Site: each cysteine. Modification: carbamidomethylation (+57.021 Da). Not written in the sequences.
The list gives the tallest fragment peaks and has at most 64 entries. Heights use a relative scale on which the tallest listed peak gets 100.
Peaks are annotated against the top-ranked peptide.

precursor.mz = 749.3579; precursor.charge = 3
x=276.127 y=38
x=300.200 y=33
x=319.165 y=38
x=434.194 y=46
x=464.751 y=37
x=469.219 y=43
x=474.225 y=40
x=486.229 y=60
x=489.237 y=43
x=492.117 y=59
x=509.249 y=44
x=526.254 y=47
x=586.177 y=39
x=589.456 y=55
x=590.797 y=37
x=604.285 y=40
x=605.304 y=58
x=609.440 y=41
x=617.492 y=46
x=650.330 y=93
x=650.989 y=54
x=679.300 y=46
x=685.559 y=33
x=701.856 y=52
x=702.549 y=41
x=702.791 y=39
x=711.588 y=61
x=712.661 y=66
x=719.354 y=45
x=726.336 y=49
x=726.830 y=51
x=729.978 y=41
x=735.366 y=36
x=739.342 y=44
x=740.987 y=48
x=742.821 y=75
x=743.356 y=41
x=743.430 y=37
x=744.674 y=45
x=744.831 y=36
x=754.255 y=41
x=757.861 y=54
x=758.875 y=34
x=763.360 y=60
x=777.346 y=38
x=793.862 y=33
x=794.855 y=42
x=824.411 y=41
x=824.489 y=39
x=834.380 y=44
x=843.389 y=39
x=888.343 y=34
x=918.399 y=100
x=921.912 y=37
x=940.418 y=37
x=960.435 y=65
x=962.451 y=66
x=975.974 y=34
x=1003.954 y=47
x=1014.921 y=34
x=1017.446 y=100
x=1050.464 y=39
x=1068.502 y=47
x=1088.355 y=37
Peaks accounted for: 319.165 = y3+, 434.194 = y4+, 590.797 = b10++, 726.336 = y12++, 743.356 = parent-H2O+++, 794.855 = y13++, 834.380 = y14-H2O++, 843.389 = y14++, 960.435 = y16++, 1017.446 = y17++
First choice: LVNSFPHHTFFWEGLDGSR (confidence 70%)
Precursor neutral mass: 2245.052 Da

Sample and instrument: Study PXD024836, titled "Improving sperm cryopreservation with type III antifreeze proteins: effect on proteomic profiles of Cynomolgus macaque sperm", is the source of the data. The sample: organism: Macaca fascicularis; material: sperm. For digestion, trypsin was used. Instrument = timsTOF Pro.